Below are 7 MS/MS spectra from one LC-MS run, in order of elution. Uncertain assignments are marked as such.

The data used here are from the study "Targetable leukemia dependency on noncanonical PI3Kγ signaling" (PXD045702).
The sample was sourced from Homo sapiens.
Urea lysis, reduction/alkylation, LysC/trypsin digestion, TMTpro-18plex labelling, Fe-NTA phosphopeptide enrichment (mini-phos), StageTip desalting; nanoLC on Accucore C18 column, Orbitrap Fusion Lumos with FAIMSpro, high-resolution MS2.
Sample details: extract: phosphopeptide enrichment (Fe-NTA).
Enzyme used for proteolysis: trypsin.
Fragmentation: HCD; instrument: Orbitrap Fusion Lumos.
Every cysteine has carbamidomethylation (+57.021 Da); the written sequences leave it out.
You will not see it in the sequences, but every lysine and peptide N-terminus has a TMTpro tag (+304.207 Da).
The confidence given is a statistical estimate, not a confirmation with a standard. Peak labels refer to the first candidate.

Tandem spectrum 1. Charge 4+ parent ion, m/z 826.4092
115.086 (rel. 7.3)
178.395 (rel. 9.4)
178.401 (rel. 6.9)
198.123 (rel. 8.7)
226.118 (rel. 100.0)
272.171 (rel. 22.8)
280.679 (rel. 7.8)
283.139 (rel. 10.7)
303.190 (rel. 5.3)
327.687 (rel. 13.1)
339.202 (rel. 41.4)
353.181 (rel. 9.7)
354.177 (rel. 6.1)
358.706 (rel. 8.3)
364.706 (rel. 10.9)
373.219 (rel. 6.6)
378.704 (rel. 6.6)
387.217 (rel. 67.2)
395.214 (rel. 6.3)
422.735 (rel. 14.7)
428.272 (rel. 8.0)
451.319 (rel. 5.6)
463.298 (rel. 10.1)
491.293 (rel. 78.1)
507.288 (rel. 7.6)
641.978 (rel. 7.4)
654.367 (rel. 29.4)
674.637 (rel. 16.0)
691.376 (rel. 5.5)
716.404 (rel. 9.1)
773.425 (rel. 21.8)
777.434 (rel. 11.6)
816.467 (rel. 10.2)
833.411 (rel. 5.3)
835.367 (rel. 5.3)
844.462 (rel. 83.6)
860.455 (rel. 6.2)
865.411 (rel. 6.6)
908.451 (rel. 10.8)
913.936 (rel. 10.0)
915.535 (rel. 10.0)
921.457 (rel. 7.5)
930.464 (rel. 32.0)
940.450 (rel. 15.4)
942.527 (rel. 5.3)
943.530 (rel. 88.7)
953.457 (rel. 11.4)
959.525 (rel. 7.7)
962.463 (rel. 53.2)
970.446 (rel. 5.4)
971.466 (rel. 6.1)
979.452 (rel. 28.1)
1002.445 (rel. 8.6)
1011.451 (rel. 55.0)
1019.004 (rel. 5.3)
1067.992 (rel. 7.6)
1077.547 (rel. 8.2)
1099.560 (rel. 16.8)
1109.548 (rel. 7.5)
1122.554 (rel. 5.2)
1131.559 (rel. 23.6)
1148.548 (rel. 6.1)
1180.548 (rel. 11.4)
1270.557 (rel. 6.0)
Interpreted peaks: 272.171 (y2 +PR), 428.272 (y3 +R), 654.367 (y5 +PE), 327.687 (y5++), 835.367 (y14++), 1011.451 (y18++), 674.637 (y18+++), 1067.992 (y19++ +L), 1180.548 (y21++ +PQ), 491.293 (b1 +W), 716.404 (b3 +PQ), 773.425 (b4 +G), 844.462 (b5 +A), 943.530 (b6 +V), 865.411 (y16-H3PO4++), 913.936 (y17-H3PO4++), 962.463 (y18-H3PO4++), 979.452 (y18-CH4SO++), 1002.445 (y18-H2O++), 1019.004 (y19-H3PO4++), 1131.559 (y21-H3PO4++), 1148.548 (y21-CH4SO++), 463.298 (a1), 816.467 (a5), 915.535 (a6), 198.123 (PQ-CO internal), 226.118 (PQ internal), 283.139 (PQG internal), 339.202 (PQL internal), 353.181 (PPSA internal), 354.177 (PQGA internal)
Match: WPQGAVPQLPPSAPATS(+79.97)EM(+15.99)TTTPERPR [40%]; else WPQGAVPQLPPSAPAT(+79.97)SEM(+15.99)TTTPERPR [15%]; else WPQGAVPQLPPSAPATSEM(+15.99)TTT(+79.97)PERPR [15%]; else WPQGAVPQLPPSAPATSEM(+15.99)TT(+79.97)TPERPR [10%]

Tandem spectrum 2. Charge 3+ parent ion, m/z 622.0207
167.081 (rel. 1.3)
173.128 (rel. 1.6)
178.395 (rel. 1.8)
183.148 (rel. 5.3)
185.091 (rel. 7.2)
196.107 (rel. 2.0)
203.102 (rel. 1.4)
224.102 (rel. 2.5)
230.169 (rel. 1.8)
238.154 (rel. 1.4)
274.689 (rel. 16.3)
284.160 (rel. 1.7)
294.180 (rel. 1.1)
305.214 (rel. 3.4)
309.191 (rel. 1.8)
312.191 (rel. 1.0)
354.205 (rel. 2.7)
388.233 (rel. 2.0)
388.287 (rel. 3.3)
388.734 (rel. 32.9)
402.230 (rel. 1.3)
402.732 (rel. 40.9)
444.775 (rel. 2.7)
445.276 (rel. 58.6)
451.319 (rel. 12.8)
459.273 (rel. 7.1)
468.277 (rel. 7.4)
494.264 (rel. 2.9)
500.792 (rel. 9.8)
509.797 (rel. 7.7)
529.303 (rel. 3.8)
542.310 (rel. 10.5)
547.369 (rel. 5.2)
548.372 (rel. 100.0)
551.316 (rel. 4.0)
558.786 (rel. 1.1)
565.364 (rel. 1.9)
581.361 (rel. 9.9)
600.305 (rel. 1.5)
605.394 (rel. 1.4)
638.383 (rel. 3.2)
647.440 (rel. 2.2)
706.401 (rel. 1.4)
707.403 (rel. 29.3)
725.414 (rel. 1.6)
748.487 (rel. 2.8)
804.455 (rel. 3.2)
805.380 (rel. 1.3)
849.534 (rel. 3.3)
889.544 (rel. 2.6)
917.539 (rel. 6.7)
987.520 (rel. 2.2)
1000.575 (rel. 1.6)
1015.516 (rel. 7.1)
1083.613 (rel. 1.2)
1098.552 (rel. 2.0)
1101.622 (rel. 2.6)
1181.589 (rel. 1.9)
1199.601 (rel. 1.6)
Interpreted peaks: 451.319 (y1 +K), 548.372 (y2 +P), 274.689 (y2++), 647.440 (y3 +V), 748.487 (y4 +T), 849.534 (y5 +T), 468.277 (b1 +Y), 581.361 (b2 +L), 638.383 (b3 +G), 805.380 (b4 +S(+79.97)), 1015.516 (b6 +PI), 707.403 (b4-H3PO4), 804.455 (b5-H3PO4), 917.539 (b6-H3PO4), 1098.552 (b7-H2O), 1199.601 (b8-H2O), 987.520 (a6), 185.091 (TT-H2O internal), 203.102 (TT internal), 294.180 (PIT-H2O internal), 312.191 (PIT internal), 305.214 (whole tag)
Match: YLGS(+79.97)PITTVPK [99%]

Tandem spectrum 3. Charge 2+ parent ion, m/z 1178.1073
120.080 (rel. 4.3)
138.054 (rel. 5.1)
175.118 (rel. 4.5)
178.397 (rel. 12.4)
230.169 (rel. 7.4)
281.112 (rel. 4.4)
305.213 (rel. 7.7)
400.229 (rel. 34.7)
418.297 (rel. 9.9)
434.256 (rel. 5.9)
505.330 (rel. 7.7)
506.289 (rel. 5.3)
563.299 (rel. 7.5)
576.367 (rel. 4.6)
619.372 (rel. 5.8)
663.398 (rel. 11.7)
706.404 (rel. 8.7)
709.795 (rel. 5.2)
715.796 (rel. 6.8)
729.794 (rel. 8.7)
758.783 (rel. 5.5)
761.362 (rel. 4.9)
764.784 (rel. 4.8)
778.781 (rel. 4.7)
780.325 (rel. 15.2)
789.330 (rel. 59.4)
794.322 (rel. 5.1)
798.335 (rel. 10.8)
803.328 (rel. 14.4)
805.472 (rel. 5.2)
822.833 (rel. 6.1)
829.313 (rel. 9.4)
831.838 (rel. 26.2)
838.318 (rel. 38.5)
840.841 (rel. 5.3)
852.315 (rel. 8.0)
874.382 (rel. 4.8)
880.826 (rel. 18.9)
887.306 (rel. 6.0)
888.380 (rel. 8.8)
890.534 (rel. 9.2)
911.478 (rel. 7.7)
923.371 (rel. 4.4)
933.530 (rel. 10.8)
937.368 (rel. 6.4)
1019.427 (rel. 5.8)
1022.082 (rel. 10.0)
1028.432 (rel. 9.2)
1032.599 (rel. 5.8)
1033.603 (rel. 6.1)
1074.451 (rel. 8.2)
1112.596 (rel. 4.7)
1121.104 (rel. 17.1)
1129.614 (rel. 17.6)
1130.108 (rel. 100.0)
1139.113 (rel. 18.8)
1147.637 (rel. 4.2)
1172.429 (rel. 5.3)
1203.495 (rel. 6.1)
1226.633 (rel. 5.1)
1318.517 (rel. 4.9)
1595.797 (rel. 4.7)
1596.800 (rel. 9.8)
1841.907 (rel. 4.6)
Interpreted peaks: 506.289 (b3 +GGS), 619.372 (b4 +I), 706.404 (b5 +S), 805.472 (b6 +V), 933.530 (b7 +Q), 1032.599 (b8 +V), 911.478 (y5-H3PO4), 1129.614 (b9-NH3), 120.080 (imm. F), 305.213 (whole tag), 1033.603 (b8 13C)
Match: GGSISVQVNSIKFDS(+79.97)E [80%]; else GGSISVQVNS(+79.97)IKFDSE [5%]

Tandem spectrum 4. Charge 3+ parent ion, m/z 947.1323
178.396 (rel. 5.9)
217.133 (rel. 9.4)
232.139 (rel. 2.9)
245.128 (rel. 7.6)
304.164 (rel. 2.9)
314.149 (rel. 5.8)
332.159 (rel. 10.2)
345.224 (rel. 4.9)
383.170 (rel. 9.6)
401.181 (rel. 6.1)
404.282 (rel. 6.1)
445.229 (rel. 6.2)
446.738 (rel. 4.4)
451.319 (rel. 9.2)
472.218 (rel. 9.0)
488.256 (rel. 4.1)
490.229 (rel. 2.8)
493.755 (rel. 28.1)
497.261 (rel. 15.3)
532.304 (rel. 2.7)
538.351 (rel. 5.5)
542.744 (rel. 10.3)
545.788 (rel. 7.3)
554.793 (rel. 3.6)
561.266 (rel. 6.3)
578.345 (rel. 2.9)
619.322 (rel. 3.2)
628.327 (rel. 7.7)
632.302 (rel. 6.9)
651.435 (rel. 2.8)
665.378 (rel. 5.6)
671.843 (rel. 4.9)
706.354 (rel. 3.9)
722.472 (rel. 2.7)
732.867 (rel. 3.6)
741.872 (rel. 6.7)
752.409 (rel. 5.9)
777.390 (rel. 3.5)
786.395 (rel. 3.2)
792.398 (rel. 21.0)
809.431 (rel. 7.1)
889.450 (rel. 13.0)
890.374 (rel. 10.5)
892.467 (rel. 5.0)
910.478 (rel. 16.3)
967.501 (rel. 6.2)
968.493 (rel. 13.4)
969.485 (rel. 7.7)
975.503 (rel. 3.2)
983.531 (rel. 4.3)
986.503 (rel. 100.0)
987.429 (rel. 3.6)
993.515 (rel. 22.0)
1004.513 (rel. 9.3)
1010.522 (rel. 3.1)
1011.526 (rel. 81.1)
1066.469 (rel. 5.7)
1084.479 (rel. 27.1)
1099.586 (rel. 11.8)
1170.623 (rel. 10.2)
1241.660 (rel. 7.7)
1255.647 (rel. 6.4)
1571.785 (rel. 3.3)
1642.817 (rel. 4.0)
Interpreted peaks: 232.139 (y2 +GR), 345.224 (y3 +L), 890.374 (y8), 987.429 (y9 +P), 1084.479 (y10 +P), 542.744 (y10++), 404.282 (b1 +V), 578.345 (b3 +SS), 665.378 (b4 +S), 752.409 (b5 +S), 809.431 (b6 +G), 910.478 (b7 +T), 1011.526 (b8 +T), 1255.647 (b10 +PF), 1571.785 (b14), 1642.817 (b15 +A), 792.398 (y8-H3PO4), 889.450 (y9-H3PO4), 445.229 (y9-H3PO4++), 986.503 (y10-H3PO4), 1066.469 (y10-H2O), 493.755 (y10-H3PO4++), 1099.586 (y11-H3PO4), 1170.623 (y12-H3PO4), 1241.660 (y13-H3PO4), 892.467 (b7-H2O), 993.515 (b8-H2O), 983.531 (a8), 217.133 (PF-CO internal), 245.128 (PF internal), 314.149 (PFS-H2O internal), 332.159 (PFS internal), 490.229 (PFSSA internal), 561.266 (PFSSAA internal)
Match: VSSSSGTTPFSSAAALPPGSYAS(+79.97)LGR [50%]; else VSSSSGTTPFSSAAALPPGS(+79.97)YASLGR [45%]

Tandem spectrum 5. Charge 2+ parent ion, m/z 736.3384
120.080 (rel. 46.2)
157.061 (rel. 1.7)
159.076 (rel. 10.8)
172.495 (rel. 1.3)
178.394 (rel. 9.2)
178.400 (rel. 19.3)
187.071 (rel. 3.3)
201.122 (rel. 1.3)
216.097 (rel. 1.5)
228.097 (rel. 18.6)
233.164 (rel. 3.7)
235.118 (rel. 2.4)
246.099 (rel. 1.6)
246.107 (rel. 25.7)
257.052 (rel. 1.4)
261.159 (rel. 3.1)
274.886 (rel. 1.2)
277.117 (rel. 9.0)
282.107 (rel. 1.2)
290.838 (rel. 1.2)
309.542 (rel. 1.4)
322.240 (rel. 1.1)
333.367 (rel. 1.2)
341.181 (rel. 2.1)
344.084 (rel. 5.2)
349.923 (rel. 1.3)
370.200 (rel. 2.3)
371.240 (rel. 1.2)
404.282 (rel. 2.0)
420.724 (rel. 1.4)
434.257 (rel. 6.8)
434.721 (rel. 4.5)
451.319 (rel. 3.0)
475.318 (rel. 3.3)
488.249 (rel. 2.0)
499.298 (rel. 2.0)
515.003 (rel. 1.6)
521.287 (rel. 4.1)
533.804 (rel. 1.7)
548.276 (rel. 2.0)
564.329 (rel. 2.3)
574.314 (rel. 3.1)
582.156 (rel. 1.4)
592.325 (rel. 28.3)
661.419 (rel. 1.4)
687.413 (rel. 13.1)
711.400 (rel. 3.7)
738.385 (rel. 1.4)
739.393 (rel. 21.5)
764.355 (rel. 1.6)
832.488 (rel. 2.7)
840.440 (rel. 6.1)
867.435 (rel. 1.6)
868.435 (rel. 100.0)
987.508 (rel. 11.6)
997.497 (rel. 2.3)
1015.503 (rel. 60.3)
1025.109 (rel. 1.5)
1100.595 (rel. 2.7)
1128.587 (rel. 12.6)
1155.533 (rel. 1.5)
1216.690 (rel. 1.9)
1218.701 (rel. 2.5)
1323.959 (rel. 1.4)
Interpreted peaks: 257.052 (y2 +S(+79.97)A), 344.084 (y3 +S), 434.257 (b1 +E), 521.287 (b2 +S), 592.325 (b3 +A), 739.393 (b4 +F), 868.435 (b5 +E), 1015.503 (b6 +F), 1128.587 (b7 +L), 159.076 (y2-H3PO4), 246.107 (y3-H3PO4), 574.314 (b3-H2O), 997.497 (b6-H2O), 564.329 (a3), 711.400 (a4), 840.440 (a5), 987.508 (a6), 1100.595 (a7), 201.122 (LS internal), 233.164 (FL-CO internal), 261.159 (FL internal), 277.117 (FE internal), 120.080 (imm. F)
Match: ESAFEFLSS(+79.97)A [95%]; else ESAFEFLS(+79.97)SA [5%]

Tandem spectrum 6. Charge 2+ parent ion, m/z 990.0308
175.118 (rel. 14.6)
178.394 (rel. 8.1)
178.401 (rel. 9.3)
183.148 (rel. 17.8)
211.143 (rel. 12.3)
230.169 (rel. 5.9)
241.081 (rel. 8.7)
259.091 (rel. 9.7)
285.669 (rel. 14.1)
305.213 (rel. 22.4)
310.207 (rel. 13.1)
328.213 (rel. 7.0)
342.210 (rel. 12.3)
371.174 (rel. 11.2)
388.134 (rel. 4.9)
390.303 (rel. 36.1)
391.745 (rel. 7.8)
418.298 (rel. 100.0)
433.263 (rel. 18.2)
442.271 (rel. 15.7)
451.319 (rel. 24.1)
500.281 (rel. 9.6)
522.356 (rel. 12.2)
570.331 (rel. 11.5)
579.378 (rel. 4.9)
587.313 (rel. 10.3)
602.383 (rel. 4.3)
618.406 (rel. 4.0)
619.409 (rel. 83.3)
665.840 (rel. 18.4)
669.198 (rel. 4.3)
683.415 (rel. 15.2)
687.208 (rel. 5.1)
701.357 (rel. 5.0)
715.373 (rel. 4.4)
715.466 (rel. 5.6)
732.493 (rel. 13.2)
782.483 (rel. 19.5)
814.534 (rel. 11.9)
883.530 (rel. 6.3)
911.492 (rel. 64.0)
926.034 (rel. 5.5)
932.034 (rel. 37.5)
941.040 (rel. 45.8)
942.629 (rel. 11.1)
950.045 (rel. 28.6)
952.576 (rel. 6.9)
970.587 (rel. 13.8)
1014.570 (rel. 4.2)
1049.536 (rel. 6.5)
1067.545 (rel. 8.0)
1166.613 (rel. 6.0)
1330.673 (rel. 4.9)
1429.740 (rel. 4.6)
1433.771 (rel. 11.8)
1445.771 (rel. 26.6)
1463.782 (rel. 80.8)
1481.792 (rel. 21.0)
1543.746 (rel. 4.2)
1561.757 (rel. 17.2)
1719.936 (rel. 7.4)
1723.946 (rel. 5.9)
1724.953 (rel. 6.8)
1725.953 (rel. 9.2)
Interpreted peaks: 175.118 (y1 +R), 500.281 (y4 +PLD), 587.313 (y5 +S), 701.357 (y6 +N), 911.492 (y8 +PL), 1561.757 (y14), 418.298 (b1 +I), 602.383 (b3 +PS), 715.466 (b4 +I), 814.534 (b5 +V), 1067.545 (y10-H3PO4), 1166.613 (y11-H3PO4), 1463.782 (y14-H3PO4), 1543.746 (y14-H2O), 970.587 (b7-H3PO4), 390.303 (a1), 941.040 (precursor-H3PO4++), 183.148 (PL-CO internal), 211.143 (PL internal), 305.213 (whole tag)
Match: IPSIVSS(+79.97)PLNSPLDR [80%]; else IPSIVS(+79.97)SPLNSPLDR [15%]

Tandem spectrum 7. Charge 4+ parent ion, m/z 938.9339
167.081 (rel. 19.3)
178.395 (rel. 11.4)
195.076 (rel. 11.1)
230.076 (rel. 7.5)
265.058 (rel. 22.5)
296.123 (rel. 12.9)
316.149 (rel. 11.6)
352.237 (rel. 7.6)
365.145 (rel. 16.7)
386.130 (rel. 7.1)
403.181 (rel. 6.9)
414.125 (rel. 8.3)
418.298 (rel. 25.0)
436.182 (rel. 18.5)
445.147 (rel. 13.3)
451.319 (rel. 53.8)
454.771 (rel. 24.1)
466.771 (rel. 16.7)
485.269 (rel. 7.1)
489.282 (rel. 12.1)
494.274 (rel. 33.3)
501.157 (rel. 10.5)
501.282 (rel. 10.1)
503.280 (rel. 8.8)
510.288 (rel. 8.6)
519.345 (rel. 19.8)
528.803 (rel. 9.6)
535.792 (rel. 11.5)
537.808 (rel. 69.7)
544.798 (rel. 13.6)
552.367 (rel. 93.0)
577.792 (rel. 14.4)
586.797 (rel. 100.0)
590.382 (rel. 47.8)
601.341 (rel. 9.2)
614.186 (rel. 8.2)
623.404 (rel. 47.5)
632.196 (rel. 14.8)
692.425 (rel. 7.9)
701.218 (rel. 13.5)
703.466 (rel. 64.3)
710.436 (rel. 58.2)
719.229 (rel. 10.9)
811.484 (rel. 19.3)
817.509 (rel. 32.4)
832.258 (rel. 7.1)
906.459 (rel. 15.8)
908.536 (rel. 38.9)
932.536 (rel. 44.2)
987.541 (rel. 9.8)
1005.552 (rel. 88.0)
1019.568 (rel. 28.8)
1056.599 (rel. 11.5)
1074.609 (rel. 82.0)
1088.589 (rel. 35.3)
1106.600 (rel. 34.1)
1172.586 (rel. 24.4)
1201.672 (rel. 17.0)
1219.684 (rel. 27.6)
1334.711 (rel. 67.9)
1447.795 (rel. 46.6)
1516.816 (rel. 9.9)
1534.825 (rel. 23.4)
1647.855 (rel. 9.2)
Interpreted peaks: 451.319 (y1 +K), 552.367 (y2 +T), 623.404 (y3 +A), 710.436 (y4 +S), 811.484 (y5 +T), 908.536 (y6 +P), 454.771 (y6++), 1172.586 (y8 +PS(+79.97)), 586.797 (y8++), 418.298 (b1 +L), 519.345 (b2 +T), 590.382 (b3 +A), 703.466 (b4 +L), 817.509 (b5 +N), 932.536 (b6 +D), 1019.568 (b7 +S), 1106.600 (b8 +S), 1219.684 (b9 +L), 1334.711 (b10 +D), 1447.795 (b11 +L), 1534.825 (b12 +S), 692.425 (y4-H2O), 489.282 (y7-H3PO4++), 1074.609 (y8-H3PO4), 537.808 (y8-H3PO4++), 577.792 (y8-H2O++), 1088.589 (b8-H2O), 1201.672 (b9-H2O), 1516.816 (b12-H2O), 1647.855 (b13-H2O), 230.076 (ND internal), 265.058 (PS(+79.97) internal), 316.149 (SLD internal), 403.181 (DSSL internal)
Match: LTALNDSSLDLSMDSDNS(+79.97)MSVPS(+79.97)PTSATK [40%]; else LTALNDSSLDLSMDS(+79.97)DNSMSVPS(+79.97)PTSATK [30%]; else LTALNDSSLDLSMDSDNSMS(+79.97)VPS(+79.97)PTSATK [25%]